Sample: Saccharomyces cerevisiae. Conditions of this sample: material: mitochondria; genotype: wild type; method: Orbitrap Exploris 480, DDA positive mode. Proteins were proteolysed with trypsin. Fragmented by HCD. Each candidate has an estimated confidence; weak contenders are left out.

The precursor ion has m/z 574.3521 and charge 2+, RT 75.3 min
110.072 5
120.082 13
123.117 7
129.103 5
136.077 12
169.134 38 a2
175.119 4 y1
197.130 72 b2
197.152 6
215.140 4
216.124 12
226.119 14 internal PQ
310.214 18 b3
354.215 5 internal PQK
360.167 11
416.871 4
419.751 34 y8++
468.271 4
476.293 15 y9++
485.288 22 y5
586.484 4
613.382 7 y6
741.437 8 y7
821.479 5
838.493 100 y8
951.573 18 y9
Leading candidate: PVLPQKPGGVR
Chance of being right: 0.99
PTMs: none
Formula: C52H90N16O13
Calculated monoisotopic mass: 1146.6873 Da
Matched intensity: 80%
Bond coverage: 6 of 10
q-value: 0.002
Protein match: Succinate dehydrogenase [ubiquinone] cytochrome b small subunit, mitochondrial (SDH4, P37298)
Position in protein: 38-48
Observed mass: 1146.690 Da
Termini: one end was not made by the enzyme